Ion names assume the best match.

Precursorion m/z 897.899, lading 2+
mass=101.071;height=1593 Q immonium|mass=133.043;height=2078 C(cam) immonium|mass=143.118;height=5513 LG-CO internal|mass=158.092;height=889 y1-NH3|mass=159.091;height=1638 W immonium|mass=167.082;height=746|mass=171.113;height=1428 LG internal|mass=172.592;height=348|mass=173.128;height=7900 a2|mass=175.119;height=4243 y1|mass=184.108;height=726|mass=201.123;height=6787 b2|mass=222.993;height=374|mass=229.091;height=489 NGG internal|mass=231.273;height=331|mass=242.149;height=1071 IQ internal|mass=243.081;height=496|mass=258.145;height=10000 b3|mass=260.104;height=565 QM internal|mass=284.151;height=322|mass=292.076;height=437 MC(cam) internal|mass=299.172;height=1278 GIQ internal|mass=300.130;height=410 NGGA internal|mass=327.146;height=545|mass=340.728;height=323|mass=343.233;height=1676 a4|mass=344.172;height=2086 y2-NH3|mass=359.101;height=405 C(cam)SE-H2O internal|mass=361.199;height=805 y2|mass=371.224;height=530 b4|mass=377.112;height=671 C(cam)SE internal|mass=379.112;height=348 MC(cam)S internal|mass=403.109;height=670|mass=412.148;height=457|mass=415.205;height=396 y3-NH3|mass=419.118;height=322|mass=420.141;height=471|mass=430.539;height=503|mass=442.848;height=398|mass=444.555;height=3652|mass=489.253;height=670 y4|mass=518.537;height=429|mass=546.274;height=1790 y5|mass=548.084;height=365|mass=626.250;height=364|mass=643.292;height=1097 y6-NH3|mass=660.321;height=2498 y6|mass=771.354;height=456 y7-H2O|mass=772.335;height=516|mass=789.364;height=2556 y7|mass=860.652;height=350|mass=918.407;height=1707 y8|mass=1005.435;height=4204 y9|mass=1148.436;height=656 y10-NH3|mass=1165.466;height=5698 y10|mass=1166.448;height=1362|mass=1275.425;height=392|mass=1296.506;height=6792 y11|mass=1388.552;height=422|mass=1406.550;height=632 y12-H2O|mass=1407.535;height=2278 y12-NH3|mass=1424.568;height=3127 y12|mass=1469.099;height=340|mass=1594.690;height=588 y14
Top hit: SLGIQMC(cam)SEENGGAWR, probability 99%
Modified residues: carbamidomethylation on C7
Elemental formula: C73H115N23O26S2
Calculated monoisotopic mass: 1793.7825 Da
Intensity explained: 85%
Bonds covered: 13 of 15
Organism: Homo sapiens
Neutral mass: 1793.783 Da
Order not fixed by the main ion series: S1-L2, G13-A14

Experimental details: The sample was obtained from Homo sapiens. Which fragmentation method? HCD.